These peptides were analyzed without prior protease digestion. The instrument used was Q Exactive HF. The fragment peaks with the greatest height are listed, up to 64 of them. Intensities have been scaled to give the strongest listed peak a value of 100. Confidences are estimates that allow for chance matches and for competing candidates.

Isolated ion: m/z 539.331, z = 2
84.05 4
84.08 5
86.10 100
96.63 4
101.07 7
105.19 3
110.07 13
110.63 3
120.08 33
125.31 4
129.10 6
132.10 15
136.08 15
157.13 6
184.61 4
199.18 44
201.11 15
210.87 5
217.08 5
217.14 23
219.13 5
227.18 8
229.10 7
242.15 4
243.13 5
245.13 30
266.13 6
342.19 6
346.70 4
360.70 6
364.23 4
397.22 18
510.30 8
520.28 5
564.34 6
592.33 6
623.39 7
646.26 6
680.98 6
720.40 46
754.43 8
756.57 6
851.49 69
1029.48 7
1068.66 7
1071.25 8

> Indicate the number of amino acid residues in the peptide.
9 residues in total.

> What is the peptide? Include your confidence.
1. LIPMIIHQL (confidence 0.99)

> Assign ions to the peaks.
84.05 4 imm(Q-NH3)
84.08 5 unassigned
86.10 100 imm(L/I)
96.63 4 unassigned
101.07 7 imm(Q)
105.19 3 unassigned
110.07 13 imm(H)
110.63 3 unassigned
120.08 33 unassigned
125.31 4 unassigned
129.10 6 unassigned
132.10 15 y1
136.08 15 unassigned
157.13 6 unassigned
184.61 4 unassigned
199.18 44 a2
201.11 15 PM-CO internal
210.87 5 unassigned
217.08 5 unassigned
217.14 23 MI-CO internal
219.13 5 unassigned
227.18 8 b2
229.10 7 PM internal
242.15 4 y2-H2O
243.13 5 y2-NH3
245.13 30 MI internal
266.13 6 HQ internal
342.19 6 IPM internal
346.70 4 unassigned
360.70 6 unassigned
364.23 4 unassigned
397.22 18 y3
510.30 8 y4
520.28 5 unassigned
564.34 6 unassigned
592.33 6 PMIIH internal
623.39 7 y5
646.26 6 unassigned
680.98 6 unassigned
720.40 46 unassigned
754.43 8 y6
756.57 6 unassigned
851.49 69 y7
1029.48 7 unassigned
1068.66 7 unassigned
1071.25 8 unassigned

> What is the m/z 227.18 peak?
m/z 227.18, ion b2, the first 2 residues (LI), charge 1+.

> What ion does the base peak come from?
Peak at m/z 86.10, assigned imm(L/I): the immonium ion of leucine or isoleucine.

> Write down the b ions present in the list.
b2.

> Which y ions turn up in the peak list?
y1, y3, y4, y5, y6 and y7.